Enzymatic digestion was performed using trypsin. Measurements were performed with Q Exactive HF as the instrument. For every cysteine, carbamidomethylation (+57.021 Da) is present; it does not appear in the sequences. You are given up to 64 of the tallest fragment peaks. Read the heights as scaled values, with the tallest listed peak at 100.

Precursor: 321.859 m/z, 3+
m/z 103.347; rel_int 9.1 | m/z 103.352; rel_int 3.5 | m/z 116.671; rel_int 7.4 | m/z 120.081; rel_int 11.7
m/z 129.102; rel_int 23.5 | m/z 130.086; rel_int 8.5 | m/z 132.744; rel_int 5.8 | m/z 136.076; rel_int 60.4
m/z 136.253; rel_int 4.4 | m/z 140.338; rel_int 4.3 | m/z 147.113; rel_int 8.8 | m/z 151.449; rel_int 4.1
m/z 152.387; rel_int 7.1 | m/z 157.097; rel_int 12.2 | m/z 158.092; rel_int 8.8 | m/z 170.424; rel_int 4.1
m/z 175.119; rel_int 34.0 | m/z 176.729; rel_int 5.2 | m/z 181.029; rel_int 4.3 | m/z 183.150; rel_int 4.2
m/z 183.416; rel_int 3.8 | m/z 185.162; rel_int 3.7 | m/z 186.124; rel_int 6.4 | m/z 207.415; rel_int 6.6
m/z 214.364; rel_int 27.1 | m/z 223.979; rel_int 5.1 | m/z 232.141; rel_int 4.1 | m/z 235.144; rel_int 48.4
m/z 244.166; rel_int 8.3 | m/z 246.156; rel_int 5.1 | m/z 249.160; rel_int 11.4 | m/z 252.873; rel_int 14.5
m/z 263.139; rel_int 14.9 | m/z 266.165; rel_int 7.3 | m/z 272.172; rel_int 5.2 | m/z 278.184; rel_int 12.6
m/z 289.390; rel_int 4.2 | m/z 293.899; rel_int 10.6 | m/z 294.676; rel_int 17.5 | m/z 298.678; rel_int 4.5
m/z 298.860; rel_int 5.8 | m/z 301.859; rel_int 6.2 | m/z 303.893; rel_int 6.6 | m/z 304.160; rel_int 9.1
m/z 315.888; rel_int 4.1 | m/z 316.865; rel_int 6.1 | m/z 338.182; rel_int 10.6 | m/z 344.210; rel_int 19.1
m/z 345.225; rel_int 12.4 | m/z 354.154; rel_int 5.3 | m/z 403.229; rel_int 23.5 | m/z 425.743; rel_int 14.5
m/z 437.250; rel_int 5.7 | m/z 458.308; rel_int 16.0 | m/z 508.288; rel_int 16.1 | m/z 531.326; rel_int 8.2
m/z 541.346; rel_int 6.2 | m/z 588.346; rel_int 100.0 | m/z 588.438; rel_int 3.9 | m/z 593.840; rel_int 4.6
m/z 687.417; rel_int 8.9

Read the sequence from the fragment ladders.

A precursor at m/z 321.859 with charge 3+ means a neutral mass of 962.555 Da.

y-ion ladder, read starting at the C-terminus, from H2O plus a proton (19.018):
y1 175.119: +156.101 = R
y2 304.160: +129.041 = E
y3 403.229: +99.069 = V
y4 531.326: +128.097 = K
y5 588.346: +57.020 = G
y6 687.417: +99.071 = V
From: last y ion; to: whole peptide (MH+); difference: 276.15 = a gap that could be L/I + Y

From these steps alone: [gap 276.15]VGKVER.

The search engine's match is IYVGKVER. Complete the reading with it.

276.15: IY, 276.147 by calculation
Its calculated mass is 962.555 Da, and the precursor gives 962.555.

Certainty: confident
Ion assignments:
ion	m/z
y5+	588.346
imm. Y	136.076
int YV-CO	235.144
y1+	175.119
int VG-CO	129.102
y3+	403.229
y6++	344.210
y5++	294.676
int YV	263.139
y7++	425.743
int VG	157.097
a2+	249.160
y2+	304.160
y6+	687.417
y1-NH3+	158.092
y4+	531.326
y4++	266.165
int GK	186.124
b5-H2O++	272.172